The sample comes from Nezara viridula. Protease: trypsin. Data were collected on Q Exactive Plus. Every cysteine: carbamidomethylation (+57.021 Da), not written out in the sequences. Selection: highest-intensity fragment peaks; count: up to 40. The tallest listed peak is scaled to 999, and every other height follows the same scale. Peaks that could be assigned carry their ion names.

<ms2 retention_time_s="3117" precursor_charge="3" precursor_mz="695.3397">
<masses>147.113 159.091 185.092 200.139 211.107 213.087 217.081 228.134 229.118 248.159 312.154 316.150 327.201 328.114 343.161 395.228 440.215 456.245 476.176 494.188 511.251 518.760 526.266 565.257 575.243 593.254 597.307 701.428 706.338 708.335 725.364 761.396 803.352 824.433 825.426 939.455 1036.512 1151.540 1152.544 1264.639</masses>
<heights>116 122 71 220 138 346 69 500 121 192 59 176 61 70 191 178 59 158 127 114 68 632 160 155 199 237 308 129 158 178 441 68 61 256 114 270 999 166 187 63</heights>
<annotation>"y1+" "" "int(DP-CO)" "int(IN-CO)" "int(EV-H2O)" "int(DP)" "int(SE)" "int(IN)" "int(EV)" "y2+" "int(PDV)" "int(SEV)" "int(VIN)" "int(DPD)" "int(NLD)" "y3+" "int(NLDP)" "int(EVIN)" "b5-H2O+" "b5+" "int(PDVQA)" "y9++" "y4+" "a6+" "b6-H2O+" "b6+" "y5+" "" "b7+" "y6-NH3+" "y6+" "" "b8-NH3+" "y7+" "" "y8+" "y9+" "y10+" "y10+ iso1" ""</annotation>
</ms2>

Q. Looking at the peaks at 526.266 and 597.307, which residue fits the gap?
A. The residue matching the gap of 71.041 is alanine (A), residue mass 71.037.

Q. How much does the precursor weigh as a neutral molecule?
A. That works out to 2082.997 Da: (m/z − 1.00728) × 3.

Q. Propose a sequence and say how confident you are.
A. GGYSEVINLDPDVQAMFTK
How sure: 99%

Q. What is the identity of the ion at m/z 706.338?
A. The peak at m/z 706.338 comes from b7+, that is, the first 7 residues (GGYSEVI), charge 1+.

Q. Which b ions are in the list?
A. b5, b6 and b7.